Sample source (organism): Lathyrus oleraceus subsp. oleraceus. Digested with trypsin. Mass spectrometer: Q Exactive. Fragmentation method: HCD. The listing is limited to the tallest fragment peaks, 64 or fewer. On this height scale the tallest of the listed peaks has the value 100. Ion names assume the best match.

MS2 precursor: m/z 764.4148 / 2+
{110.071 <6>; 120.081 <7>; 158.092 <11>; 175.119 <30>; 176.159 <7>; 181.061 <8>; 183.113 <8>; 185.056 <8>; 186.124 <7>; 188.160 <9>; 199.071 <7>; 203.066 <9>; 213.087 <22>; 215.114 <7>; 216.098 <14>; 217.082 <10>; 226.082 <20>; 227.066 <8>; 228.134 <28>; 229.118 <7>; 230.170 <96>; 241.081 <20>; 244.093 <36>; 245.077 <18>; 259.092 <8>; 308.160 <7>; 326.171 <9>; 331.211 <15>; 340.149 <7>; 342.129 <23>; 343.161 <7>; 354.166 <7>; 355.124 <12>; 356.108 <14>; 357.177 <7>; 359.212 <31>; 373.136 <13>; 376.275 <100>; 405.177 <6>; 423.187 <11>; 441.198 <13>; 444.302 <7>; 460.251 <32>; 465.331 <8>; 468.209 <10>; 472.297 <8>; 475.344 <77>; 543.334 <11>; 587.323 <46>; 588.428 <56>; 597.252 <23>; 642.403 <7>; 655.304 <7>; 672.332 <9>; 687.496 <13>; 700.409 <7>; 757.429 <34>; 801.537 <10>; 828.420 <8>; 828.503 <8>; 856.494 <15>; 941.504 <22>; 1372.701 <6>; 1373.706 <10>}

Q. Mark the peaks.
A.
mz,ion
158.092,y1-NH3
175.119,y1
215.114,y2-NH3
230.170,intact tag
331.211,y3
342.129,int PDE
359.212,b1
441.198,int VPDE
444.302,a2
460.251,y4
472.297,b2
587.323,b3
655.304,y6-NH3
672.332,y6
700.409,b4
757.429,b5
828.420,y8
828.503,a6
856.494,b6
941.504,y9

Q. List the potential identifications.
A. (tmt)-EIDIGVPDEVGR
Match confidence: confident